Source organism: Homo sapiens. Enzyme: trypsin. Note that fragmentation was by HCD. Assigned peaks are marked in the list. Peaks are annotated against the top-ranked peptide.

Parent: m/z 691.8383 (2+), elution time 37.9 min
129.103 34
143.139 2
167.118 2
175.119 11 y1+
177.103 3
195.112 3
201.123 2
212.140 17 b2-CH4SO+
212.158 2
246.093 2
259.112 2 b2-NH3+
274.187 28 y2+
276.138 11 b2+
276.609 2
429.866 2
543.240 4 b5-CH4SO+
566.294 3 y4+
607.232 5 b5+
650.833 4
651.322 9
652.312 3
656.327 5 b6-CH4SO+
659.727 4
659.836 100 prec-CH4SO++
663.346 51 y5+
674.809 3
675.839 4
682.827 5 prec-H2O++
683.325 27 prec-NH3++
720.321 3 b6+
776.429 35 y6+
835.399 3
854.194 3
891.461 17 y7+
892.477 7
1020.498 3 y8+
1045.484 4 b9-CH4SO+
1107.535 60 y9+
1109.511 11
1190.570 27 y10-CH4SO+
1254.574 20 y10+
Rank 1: KM[Oxidation]SEDLPYEVR 0.99
Modified residues: oxidation on M2; Explained intensity: 81%; Cleavages seen: 9 of 10; Protein match: Aspartoacylase (ASPA, P45381); Location: 81-91; Precursor neutral mass: 1381.662 Da; Order not shown by the fragments: Y8-E9